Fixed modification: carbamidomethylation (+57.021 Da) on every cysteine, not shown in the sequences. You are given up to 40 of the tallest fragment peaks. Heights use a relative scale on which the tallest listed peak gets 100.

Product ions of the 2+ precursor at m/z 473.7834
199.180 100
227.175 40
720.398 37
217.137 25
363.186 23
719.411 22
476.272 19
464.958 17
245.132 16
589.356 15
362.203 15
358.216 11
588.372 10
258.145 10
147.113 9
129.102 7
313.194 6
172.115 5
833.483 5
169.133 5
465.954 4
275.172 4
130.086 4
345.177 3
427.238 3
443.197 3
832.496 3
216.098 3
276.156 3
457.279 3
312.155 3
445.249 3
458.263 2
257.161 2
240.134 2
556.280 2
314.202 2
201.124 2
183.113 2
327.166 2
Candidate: LLMIISQ[+0.9840]K - 0.99
Modifications: deamidation on Q7 | Molecular formula: C43H79N9O12S | Calculated mass: 945.5569 Da | Observed mass: 945.552 Da
What each peak is: 147.113: y1, 276.156: y2, 363.186: y3, 476.272: y4, 589.356: y5, 720.398: y6, 833.483: y7, 227.175: b2, 358.216: b3, 129.102: y1-18, 130.086: y1-17, 258.145: y2-18, 345.177: y3-18, 458.263: y4-18, 199.180: a2, 183.113: int. IS-18, 201.124: int. IS, 217.137: int. LM-28, 245.132: int. LM, 445.249: int. MIIS

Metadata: Material from Homo sapiens was analysed. Proteins were cut into peptides with trypsin. The spectra were recorded with HCD fragmentation.